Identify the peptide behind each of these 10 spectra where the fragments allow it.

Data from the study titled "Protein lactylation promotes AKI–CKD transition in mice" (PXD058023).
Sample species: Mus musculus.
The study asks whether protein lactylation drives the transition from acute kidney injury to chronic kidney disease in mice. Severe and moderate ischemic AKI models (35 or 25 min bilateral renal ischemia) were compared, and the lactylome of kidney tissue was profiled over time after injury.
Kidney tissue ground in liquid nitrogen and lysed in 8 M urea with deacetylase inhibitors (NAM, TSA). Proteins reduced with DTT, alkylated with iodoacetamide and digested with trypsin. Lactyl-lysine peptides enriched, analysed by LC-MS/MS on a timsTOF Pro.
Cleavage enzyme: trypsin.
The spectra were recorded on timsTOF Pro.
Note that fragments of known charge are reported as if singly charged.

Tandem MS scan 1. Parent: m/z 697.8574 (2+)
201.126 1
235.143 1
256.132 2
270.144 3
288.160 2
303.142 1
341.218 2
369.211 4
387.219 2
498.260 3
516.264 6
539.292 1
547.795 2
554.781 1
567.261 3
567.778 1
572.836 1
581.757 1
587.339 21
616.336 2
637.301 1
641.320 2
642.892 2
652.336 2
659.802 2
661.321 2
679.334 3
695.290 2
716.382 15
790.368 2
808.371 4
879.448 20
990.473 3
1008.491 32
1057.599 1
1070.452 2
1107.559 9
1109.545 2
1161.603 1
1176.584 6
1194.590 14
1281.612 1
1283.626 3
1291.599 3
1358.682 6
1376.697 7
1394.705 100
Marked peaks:
| m/z | ion |
|---|---|
| 1394.71 | parent |
| 1008.49 | y7 |
| 587.34 | y4 |
| 879.45 | y6 |
| 716.38 | y5 |
| 1194.59 | y9 |
| 1107.56 | y8 |
| 1176.58 | y9-18 |
| 516.26 | b5 |
| 808.37 | b7 |
| 369.21 | b4-18 |
| 990.47 | y7-18 |
| 270.14 | b3-18 |
| 679.33 | b6 |
| 498.26 | b5-18 |
| 641.32 | y10(2+) |
| 790.37 | b7-18 |
| 387.22 | b4 |
| 288.16 | b3 |
| 661.32 | b6-18 |
| 201.13 | b2 |
| 1281.61 | y10 |
Possible peptides:
1) LSSVEYEPK(hib)EK [0.90]
Error: +1.8 ppm
Explained intensity: 83%
Backbone bonds with an ion: 7 of 10
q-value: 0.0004
Organism: Mus musculus
Specificity: one end was not made by the enzyme

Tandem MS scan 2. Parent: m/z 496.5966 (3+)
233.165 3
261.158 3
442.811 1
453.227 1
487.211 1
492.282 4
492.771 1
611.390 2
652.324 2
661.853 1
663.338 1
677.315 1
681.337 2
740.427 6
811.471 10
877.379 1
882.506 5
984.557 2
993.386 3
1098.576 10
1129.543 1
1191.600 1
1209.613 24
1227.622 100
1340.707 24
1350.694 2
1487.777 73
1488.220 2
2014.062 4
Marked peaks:
| m/z | ion |
|---|---|
| 1227.62 | y10 |
| 1487.78 | parent |
| 1340.71 | y11 |
| 1209.61 | y10-18 |
| 811.47 | y6 |
| 1098.58 | y9 |
| 740.43 | y5 |
| 882.51 | y7 |
| 492.28 | y8(2+) |
| 261.16 | b2 |
| 233.17 | a2 |
| 611.39 | y4 |
| 877.38 | b8 |
| 487.21 | b4-18 |
| 661.85 | y11-18(2+) |
| 677.32 | b6 |
Possible peptides:
1) FIEDTAAEK(hib)LHK [0.90]
Error: +0.8 ppm
Explained intensity: 92%
Backbone bonds with an ion: 8 of 11
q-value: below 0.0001
Organism: Mus musculus

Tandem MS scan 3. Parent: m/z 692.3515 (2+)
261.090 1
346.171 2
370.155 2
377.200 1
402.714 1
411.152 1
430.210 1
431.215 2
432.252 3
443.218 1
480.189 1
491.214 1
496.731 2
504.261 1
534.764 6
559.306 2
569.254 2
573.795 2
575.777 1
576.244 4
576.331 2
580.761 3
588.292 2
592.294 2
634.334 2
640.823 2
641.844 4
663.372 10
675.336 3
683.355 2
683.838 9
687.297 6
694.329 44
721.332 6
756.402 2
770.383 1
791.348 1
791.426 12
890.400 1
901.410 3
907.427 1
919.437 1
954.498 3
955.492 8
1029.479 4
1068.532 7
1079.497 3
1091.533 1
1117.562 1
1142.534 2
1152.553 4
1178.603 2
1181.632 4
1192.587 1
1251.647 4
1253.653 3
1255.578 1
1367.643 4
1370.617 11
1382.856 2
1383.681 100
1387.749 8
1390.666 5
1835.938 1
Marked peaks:
| m/z | ion |
|---|---|
| 791.43 | y6 |
| 663.37 | y5 |
| 683.84 | parent-17(2+) |
| 1068.53 | y8 |
| 721.33 | b6 |
| 534.76 | y8(2+) |
| 1181.63 | y9 |
| 576.24 | b5-17 |
| 954.50 | y7 |
| 431.22 | y3-17 |
| 576.33 | y4 |
| 683.36 | parent-18(2+) |
| 559.31 | y4-17 |
| 430.21 | b4 |
| 791.35 | b7-17 |
| 919.44 | b8-17 |
Possible peptides:
1) MALNYQSKSQK(hib) [0.60]
2) MALNYQSK(hib)SQK [0.25]

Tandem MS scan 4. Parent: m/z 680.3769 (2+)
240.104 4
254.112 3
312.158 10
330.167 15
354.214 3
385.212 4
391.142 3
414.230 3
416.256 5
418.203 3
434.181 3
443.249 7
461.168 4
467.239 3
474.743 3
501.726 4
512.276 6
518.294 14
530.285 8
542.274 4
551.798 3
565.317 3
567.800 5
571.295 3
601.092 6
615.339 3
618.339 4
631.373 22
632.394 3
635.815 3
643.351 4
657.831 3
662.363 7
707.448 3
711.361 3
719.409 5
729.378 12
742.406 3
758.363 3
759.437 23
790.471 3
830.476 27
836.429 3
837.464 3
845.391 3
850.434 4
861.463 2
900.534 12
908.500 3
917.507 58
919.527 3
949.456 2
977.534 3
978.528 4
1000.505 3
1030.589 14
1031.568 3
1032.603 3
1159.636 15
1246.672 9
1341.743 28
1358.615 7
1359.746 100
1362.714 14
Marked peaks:
| m/z | ion |
|---|---|
| 1359.75 | parent |
| 917.51 | y7 |
| 830.48 | y6 |
| 759.44 | y5 |
| 631.37 | y4 |
| 330.17 | b3 |
| 1159.64 | y9 |
| 518.29 | y3 |
| 1030.59 | y8 |
| 729.38 | b7 |
| 312.16 | b3-18 |
| 1246.67 | y10 |
| 530.29 | b5 |
| 443.25 | b4 |
| 512.28 | b5-18 |
| 742.41 | y5-17 |
| 711.36 | b7-18 |
Possible peptides:
1) LSELSAQLK(hib)ER [0.90]
Error: -1.0 ppm
Explained intensity: 63%
Backbone bonds with an ion: 8 of 10
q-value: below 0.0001
Organism: Mus musculus

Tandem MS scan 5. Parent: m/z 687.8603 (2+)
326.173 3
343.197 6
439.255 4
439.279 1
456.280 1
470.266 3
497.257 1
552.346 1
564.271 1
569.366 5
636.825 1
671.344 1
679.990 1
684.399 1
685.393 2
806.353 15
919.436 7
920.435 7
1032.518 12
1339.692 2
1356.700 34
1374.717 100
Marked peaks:
| m/z | ion |
|---|---|
| 1374.72 | parent |
| 806.35 | y7 |
| 1032.52 | y9 |
| 920.44 | y8 M+1 |
| 919.44 | y8 |
| 343.20 | b2 |
| 569.37 | b4 |
| 439.26 | b3-17 |
| 326.17 | b2-17 |
| 456.28 | b3 |
| 684.40 | b5 |
Possible peptides:
1) QK(hib)ILDQSEAEK [0.40]

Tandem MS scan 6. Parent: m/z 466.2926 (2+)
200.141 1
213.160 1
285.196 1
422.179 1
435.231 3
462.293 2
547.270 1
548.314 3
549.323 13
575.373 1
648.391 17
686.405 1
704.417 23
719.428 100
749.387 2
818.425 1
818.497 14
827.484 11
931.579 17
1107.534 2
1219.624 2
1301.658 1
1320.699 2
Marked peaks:
| m/z | ion |
|---|---|
| 719.43 | y6 |
| 931.58 | parent |
| 648.39 | y5 |
| 549.32 | y4 |
| 213.16 | b2 |
Possible peptides:
1) VIAVK(hib)TSK [0.25]
2) VIAVKTSK(hib) [0.10]

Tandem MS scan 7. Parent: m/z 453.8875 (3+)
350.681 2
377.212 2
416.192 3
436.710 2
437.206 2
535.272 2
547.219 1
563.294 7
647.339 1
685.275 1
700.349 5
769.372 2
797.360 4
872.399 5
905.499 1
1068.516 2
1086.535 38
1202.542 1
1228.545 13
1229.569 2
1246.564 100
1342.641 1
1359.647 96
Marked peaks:
| m/z | ion |
|---|---|
| 1246.56 | y9 |
| 1359.65 | parent |
| 1086.54 | y8 |
| 1228.55 | y9-18 |
| 563.29 | y4 |
| 700.35 | y5 |
| 872.40 | y7 |
| 797.36 | b6 |
| 416.19 | y9(3+) |
| 436.71 | y7(2+) |
| 1068.52 | y8-18 |
| 350.68 | y5(2+) |
| 769.37 | a6 |
| 377.21 | y3 |
| 547.22 | C(cam)K(hib)GD internal |
Possible peptides:
1) IC(cam)K(hib)GDHWTTR [0.90]
Error: +0.4 ppm
Explained intensity: 96%
Backbone bonds with an ion: 6 of 9
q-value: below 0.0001
Organism: Mus musculus

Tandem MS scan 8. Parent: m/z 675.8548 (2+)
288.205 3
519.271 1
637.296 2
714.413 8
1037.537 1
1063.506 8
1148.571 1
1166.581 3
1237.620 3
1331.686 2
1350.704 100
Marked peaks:
| m/z | ion |
|---|---|
| 1350.70 | parent |
| 1063.51 | b9 |
| 714.41 | y5 |
| 1237.62 | y10 |
| 1166.58 | y9 |
| 288.21 | y2 |
| 637.30 | b6 |
| 1037.54 | y8 |
| 1148.57 | y9-18 |
| 519.27 | y8(2+) |
Possible peptides:
1) IAEGEHPK(hib)DIR [0.80]

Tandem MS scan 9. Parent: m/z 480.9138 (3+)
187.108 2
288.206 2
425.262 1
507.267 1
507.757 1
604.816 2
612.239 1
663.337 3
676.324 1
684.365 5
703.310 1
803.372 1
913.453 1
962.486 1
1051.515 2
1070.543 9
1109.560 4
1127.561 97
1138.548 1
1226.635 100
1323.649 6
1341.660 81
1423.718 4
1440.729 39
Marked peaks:
| m/z | ion |
|---|---|
| 1226.64 | y10 |
| 1127.56 | y9 |
| 1341.66 | y11 |
| 1440.73 | parent |
| 1070.54 | y8 |
| 1323.65 | y11-18 |
| 684.37 | y5 |
| 1109.56 | y9-18 |
| 288.21 | y2 |
| 187.11 | a2 |
| 604.82 | y10-18(2+) |
| 425.26 | y3 |
| 507.27 | y7(2+) |
Possible peptides:
1) VDVGGDK(hib)C(cam)VHLR [0.90]
Error: +0.3 ppm
Explained intensity: 95%
Backbone bonds with an ion: 8 of 11
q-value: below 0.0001
Organism: Mus musculus

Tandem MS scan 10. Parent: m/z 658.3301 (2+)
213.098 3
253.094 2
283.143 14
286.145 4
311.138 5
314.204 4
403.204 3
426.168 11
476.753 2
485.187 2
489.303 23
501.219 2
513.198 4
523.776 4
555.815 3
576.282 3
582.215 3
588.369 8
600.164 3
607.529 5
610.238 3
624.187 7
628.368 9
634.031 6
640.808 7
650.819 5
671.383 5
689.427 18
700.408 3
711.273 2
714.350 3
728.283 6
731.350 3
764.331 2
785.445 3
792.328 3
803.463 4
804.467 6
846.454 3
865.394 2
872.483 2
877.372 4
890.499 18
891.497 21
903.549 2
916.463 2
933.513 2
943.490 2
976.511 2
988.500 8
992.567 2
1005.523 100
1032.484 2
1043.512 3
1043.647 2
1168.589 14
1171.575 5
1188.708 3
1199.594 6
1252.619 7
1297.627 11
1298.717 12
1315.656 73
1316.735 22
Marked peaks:
| m/z | ion |
|---|---|
| 1005.52 | y8 |
| 1315.66 | parent |
| 489.30 | y3 |
| 890.50 | y7 |
| 689.43 | y5 |
| 1168.59 | y9 |
| 283.14 | a2 |
| 426.17 | b3 |
| 588.37 | y4 |
| 988.50 | y8-17 |
| 728.28 | b6 |
| 311.14 | b2 |
| 513.20 | b4 |
| 803.46 | y6 |
| 785.45 | y6-18 |
| 576.28 | b9-18(2+) |
| 711.27 | b6-17 |
| 872.48 | y7-18 |
Possible peptides:
1) FYDSNTVK(hib)QK [0.85]
Error: +0.1 ppm
Explained intensity: 59%
Backbone bonds with an ion: 7 of 9
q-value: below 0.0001
Organism: Mus musculus